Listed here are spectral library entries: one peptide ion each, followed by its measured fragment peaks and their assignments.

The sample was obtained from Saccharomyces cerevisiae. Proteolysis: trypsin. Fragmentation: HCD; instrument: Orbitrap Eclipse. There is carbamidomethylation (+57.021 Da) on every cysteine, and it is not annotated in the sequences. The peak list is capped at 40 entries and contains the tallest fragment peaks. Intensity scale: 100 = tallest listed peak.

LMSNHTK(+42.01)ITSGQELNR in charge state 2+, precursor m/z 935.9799
156.09	4	?
175.12	13	y1
181.57	100	?
294.95	30	?
303.11	27	?
325.09	6	?
339.06	5	?
351.39	5	?
364.66	5	?
402.25	6	y3
406.43	5	?
410.98	4	?
555.27	9	a5
583.27	13	b5
666.31	7	b6-H2O
685.41	21	?
704.37	10	y12-H2O++
710.16	5	?
713.38	12	y12++
716.37	11	y6
803.40	10	y7
805.41	6	y14-NH3++
813.36	5	?
813.92	8	y14++
836.90	5	?
854.42	5	b7
855.32	9	?
873.34	6	?
879.43	8	y15++
903.96	6	?
904.45	40	y8
905.35	12	?
918.96	9	?
926.97	16	precursor-H2O++
927.47	34	precursor-NH3++
1017.53	27	y9
1187.64	32	y10
1268.49	5	?
1288.69	36	y11
1309.42	5	?
ID confidence: firm

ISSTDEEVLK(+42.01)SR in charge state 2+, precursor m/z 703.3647
126.09	9	immonium K(ac)-NH3
161.09	6	internal ST-CO
171.08	9	internal ST-H2O
173.13	37	a2
175.12	15	y1
181.57	28	?
183.11	18	b2-H2O
189.09	7	internal ST
201.12	37	b2
217.08	8	internal TD
245.08	8	internal DE
258.11	6	?
262.15	38	y2
270.15	21	b3-H2O
286.10	10	internal STD-H2O
304.11	6	internal STD
346.13	6	internal TDE
371.19	7	b4-H2O
374.12	10	internal DEE
391.15	9	internal SSTD
432.26	57	y3
545.34	100	y4
550.78	7	y9-H2O++
644.41	86	y5
649.23	7	?
773.45	86	y6
860.47	7	?
884.49	12	y7-H2O
902.50	73	y7
971.00	7	?
982.53	6	?
999.51	7	y8-H2O
1017.52	92	y8
1100.56	6	y9-H2O
1118.57	55	y9
1187.59	7	y10-H2O
1205.60	90	y10
1256.62	7	?
1274.62	12	y11-H2O
1292.64	92	y11
ID confidence: firm